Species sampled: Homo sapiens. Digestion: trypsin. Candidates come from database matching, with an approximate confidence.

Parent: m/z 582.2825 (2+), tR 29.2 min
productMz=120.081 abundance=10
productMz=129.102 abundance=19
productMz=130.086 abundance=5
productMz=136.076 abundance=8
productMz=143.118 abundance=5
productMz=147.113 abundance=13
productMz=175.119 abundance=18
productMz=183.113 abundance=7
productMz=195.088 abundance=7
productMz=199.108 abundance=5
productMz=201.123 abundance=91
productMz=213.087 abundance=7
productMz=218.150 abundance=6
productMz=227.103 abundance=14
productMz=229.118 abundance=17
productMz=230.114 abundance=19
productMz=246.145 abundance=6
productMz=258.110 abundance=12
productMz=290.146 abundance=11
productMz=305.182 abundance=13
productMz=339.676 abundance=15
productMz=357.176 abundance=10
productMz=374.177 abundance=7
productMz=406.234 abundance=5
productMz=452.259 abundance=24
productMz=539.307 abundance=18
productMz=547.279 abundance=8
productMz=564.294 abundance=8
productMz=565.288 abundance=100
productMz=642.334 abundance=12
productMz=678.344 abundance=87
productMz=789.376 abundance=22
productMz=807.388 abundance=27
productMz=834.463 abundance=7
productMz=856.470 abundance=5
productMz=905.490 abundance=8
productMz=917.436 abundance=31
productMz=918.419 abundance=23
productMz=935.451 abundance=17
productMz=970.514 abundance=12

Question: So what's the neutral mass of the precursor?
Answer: Taking the proton mass 1.00728 off the m/z and then multiplying by 2 gives 1162.550 Da.

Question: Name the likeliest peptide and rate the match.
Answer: DLQEPEFSAK
Confidence: 99%
Other possibilities: none close

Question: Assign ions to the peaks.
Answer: 201.123 = a2 | 678.344 = y6 | 917.436 = y8-H2O | 807.388 = y7 | 918.419 = y8-NH3 | 789.376 = y7-H2O | 129.102 = y1-H2O | 230.114 = internal QE-CO | 229.118 = b2 | 935.451 = y8 | 339.676 = y6++ | 227.103 = internal EP | 147.113 = y1 | 305.182 = y3 | 258.110 = internal QE | 120.081 = imm(F) | 357.176 = b3 | 218.150 = y2 | 199.108 = internal EP-CO | 130.086 = y1-NH3

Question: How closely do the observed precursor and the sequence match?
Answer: The theoretical m/z is 582.2826, which gives an error of -0.1 ppm.

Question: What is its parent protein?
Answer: Histamine N-methyltransferase (HNMT, P50135), residues 265 to 274.

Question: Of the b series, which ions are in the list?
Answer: b2 and b3.

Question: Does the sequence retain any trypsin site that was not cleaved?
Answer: No missed cleavages.